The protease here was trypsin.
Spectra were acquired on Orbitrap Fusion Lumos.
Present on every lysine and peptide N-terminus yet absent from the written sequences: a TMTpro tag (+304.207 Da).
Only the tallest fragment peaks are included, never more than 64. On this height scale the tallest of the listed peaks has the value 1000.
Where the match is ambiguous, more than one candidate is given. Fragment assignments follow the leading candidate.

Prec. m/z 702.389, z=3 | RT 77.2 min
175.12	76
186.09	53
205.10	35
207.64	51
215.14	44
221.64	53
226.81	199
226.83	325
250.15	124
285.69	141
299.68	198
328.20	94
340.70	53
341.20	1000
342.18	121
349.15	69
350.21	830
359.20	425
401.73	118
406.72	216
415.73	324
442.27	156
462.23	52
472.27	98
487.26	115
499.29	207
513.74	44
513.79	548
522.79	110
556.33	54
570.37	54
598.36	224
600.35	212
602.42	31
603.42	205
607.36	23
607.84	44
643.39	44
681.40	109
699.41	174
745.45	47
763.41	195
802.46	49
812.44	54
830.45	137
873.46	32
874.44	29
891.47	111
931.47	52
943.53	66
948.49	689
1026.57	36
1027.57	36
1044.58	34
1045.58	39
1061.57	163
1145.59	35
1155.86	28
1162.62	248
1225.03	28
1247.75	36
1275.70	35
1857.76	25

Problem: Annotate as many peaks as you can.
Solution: 341.20 (b4-H2O^2); 350.21 (b4^2); 948.49 (y8); 513.79 (b7-H2O^2); 359.20 (y3); 415.73 (b5^2); 1162.62 (y10); 598.36 (b3); 406.72 (b5-H2O^2); 600.35 (y5); 499.29 (b2); 299.68 (b3^2); 763.41 (y6); 699.41 (b4); 1061.57 (y9); 442.27 (b1); 830.45 (b5); 250.15 (b2^2); 342.18 (y3-NH3); 487.26 (y4); 891.47 (y7); 522.79 (b7^2); 681.40 (b4-H2O); 472.27 (b6^2); 175.12 (y1); 349.15 (int(GQY)); 943.53 (b6); 570.37 (a3); 812.44 (b5-H2O); 186.09 (int(GQ)); 221.64 (b1^2); 931.47 (y8-NH3); 462.23 (int(LGQY)); 802.46 (a5); 607.84 (b9^2); 215.14 (int(LT)); 1045.58 (b7+i); 1027.57 (b7-H2O+i); 1026.57 (b7-H2O); 1145.59 (y10-NH3); 1275.70 (y11); 1044.58 (b7); 873.46 (y7-H2O); 874.44 (y7-NH3)

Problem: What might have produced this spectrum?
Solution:
1. HGVTMLTLGQYLQPSR: firm, 99%

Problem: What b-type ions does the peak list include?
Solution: b1, b2, b3, b4, b5, b6, b7 and b9.

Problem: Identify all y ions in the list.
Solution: y1, y3, y4, y5, y6, y7, y8, y9, y10 and y11.

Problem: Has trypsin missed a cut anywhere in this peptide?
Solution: It has none.